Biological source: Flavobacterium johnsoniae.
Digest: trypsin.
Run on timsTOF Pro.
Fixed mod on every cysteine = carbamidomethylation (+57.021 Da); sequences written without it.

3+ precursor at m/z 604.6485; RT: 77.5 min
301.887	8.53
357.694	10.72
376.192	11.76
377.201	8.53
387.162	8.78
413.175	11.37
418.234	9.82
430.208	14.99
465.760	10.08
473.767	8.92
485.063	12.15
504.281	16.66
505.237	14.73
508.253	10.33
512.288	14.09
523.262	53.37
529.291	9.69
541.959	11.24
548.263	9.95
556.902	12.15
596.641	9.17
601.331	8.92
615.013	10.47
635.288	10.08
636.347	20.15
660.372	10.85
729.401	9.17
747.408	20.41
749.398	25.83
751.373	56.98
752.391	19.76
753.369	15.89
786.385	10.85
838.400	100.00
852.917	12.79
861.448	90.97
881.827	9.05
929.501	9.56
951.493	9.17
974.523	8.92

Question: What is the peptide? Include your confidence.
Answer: {"DKATIAFNISDIFNSR": 0.99}

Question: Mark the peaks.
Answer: 376.192 -> y3 | 523.262 -> y4 | 529.291 -> b5 | 636.347 -> y5 | 729.401 -> b7-H2O | 747.408 -> b7 | 749.398 -> y13 2+ | 751.373 -> y6 | 838.400 -> y7 | 861.448 -> b8 | 951.493 -> y8 | 974.523 -> b9

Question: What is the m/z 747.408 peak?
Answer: The ion observed at m/z 747.408 is b7. It represents the first 7 residues (DKATIAF), charge 1+.

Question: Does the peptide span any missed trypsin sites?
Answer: Missed after K2; count 1.

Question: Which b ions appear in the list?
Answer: b5, b7, b8 and b9.